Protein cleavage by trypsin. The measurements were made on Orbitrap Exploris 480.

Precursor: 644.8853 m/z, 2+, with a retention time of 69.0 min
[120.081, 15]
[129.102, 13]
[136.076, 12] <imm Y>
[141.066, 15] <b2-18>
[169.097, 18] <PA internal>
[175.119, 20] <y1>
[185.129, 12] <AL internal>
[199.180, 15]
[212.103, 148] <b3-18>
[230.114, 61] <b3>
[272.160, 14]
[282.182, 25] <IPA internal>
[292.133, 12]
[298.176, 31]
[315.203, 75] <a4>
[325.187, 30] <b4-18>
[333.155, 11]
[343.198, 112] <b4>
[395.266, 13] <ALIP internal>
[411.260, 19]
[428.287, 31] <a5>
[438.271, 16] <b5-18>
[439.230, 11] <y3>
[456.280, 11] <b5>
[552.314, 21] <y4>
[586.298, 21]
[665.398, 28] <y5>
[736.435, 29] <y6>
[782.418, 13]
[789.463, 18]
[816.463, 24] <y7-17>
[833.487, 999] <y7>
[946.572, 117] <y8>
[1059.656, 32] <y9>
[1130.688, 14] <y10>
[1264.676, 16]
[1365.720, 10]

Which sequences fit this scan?
GTALIPAIITYR
Conf.: secure

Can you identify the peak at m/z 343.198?
Peak at m/z 343.198, assigned b4: the first 4 residues (GTAL), charge 1+.

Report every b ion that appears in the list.
b3, b4 and b5.

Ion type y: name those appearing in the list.
y1, y3, y4, y5, y6, y7, y8, y9 and y10.